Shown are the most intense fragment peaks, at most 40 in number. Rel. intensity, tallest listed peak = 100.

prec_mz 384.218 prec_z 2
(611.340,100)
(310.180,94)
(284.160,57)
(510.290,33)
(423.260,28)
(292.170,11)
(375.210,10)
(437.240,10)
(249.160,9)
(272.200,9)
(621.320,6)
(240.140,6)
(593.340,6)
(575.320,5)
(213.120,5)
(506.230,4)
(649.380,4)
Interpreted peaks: 611.340 y5, 310.180 y2, 510.290 y4, 423.260 y3, 375.210 precursor-H2O++, 621.320 b6, 593.340 y5-H2O
Suggested sequence: GVTSLYK
Conf.: 99%
PTMs: none
Molecular formula: C35H58N8O11
Monoisotopic mass: 766.4225 Da
Intensity explained: 70%
Protein match: Mitochondrial carnitine/acylcarnitine carrier protein (Slc25a20, P97521)
Protein positions: 261-267
Species: Rattus norvegicus

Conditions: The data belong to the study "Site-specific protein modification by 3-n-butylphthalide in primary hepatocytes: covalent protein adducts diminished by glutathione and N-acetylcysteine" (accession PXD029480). The material is from Rattus norvegicus. The protease used was trypsin. Tandem mass spectra were obtained on Q Exactive HF-X.